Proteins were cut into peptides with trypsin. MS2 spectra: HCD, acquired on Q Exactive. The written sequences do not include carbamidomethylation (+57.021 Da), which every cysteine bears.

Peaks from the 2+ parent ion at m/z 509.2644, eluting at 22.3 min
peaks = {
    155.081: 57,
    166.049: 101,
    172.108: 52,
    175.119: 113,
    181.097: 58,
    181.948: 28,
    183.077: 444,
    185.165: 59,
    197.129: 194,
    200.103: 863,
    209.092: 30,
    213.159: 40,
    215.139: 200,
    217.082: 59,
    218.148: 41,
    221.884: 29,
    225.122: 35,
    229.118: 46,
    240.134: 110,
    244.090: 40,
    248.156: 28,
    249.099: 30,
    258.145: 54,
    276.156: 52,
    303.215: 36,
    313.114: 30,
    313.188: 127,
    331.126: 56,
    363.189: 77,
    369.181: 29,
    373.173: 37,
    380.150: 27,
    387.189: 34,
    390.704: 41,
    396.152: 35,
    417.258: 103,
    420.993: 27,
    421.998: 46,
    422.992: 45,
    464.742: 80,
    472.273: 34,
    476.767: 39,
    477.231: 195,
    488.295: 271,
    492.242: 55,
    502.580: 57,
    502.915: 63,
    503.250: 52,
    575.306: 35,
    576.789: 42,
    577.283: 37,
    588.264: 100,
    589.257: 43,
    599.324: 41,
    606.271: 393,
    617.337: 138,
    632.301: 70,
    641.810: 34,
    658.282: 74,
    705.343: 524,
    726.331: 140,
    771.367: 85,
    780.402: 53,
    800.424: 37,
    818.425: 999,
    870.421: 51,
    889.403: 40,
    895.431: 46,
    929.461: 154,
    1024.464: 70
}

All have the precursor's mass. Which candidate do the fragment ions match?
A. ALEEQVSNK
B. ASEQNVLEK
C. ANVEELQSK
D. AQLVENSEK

Select D (AQLVENSEK).

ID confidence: 0.99
Assignments: {"818.425": "y7", "200.103": "b2", "705.343": "y6", "183.077": "b2-NH3", "606.271": "y5", "477.231": "y4", "929.461": "y8-NH3", "313.188": "b3", "588.264": "y5-H2O", "464.742": "y8-H2O^2", "363.189": "y3", "217.082": "int. SE", "185.165": "int. LV-CO", "331.126": "int. ENS", "258.145": "y2-H2O", "172.108": "a2", "276.156": "y2", "229.118": "int. VE", "213.159": "int. LV", "800.424": "y7-H2O", "313.114": "int. ENS-H2O"}